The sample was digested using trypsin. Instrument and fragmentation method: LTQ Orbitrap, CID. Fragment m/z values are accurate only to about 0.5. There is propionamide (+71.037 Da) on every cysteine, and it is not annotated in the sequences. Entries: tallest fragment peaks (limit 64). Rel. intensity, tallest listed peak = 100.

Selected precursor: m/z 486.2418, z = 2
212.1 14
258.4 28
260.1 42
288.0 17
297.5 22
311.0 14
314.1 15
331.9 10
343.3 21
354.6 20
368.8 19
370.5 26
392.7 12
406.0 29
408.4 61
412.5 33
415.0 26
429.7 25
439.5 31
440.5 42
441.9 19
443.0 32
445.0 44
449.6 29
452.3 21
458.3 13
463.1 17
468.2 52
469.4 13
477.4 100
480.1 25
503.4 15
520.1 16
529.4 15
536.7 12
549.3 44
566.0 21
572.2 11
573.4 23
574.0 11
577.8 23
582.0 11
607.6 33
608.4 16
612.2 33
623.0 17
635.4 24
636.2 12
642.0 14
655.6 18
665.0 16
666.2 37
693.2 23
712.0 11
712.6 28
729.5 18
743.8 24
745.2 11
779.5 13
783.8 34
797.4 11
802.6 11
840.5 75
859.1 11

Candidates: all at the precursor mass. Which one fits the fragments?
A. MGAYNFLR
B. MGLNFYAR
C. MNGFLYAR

Which one? A, MGAYNFLR. Matched b and y ion counts: 7 for A, 3 for B and 2 for C.

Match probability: 99%
Annotated peaks: y4 (549.3) | y7 (840.5) | b3 (260.1) | b7 (797.4) | b6-H2O (666.2) | parent-H2O^2+ (477.4)